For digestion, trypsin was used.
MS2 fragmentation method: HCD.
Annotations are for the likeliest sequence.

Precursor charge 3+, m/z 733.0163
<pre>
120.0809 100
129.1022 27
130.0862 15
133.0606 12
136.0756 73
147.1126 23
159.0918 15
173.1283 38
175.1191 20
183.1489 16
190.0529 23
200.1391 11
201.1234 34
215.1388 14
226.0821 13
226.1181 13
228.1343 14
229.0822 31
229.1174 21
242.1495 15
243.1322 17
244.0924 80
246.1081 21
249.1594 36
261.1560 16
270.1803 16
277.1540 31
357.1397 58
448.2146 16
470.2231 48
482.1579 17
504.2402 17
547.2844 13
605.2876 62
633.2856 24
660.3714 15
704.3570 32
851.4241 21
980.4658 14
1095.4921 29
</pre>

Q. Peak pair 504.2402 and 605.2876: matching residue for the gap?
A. Difference 101.0474, in line with threonine (T) (residue mass 101.0477).

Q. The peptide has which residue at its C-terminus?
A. Lysine, K.

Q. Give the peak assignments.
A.
immonium F: 120.0809
internal DQ: 244.0924
immonium Y: 136.0756
y5: 605.2876
b3: 357.1397
b4: 470.2231
internal VT-CO: 173.1283
internal LY-CO: 249.1594
internal VT: 201.1234
y6: 704.3570
b2: 229.0822
internal LY: 277.1540
y9: 1095.4921
y1-H2O: 129.1022
b5: 633.2856
y1: 147.1126
internal ID: 229.1174
y7: 851.4241
y4: 504.2402
internal LE: 243.1322
y2: 261.1560
y1-NH3: 130.0862
internal QL: 242.1495
internal LE-CO: 215.1388
internal NI: 228.1343
y8: 980.4658
internal NI-CO: 200.1391

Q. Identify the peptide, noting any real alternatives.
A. (+42.01)-ADQLYLENIDEFVTDQNK (high, 99%)

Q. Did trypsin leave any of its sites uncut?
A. No site was missed.

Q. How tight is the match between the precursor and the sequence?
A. We calculate m/z 733.0147, so the error is +2.2 ppm.